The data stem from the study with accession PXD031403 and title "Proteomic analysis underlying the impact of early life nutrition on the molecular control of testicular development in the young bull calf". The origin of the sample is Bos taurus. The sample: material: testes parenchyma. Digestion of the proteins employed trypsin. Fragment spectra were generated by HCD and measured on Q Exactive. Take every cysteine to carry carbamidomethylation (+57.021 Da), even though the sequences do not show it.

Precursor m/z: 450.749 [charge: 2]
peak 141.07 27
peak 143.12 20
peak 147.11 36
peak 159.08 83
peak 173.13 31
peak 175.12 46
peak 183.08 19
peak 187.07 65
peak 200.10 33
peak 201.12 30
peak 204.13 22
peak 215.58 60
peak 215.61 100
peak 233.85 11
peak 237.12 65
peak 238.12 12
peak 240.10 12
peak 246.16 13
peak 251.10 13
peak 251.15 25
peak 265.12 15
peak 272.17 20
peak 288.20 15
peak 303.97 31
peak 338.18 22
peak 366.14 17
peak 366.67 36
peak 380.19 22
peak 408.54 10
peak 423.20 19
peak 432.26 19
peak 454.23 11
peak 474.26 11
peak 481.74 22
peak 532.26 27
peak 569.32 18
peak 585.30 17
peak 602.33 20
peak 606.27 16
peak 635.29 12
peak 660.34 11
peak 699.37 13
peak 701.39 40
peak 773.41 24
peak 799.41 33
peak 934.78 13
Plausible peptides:
1) AQVQVEAR	99%
Mods: none
Chemical formula: C37H65N13O13
Calculated monoisotopic mass: 899.4825 Da
Share of listed intensity explained: 16%
Neutral mass: 899.483 Da
Order not fixed by the main ion series: A1-Q2, V5-E6
Annotation: 175.12 [y1] | 183.08 [b2-NH3] | 200.10 [b2] | 246.16 [y2] | 474.26 [y4] | 585.30 [y5-NH3] | 602.33 [y5] | 701.39 [y6]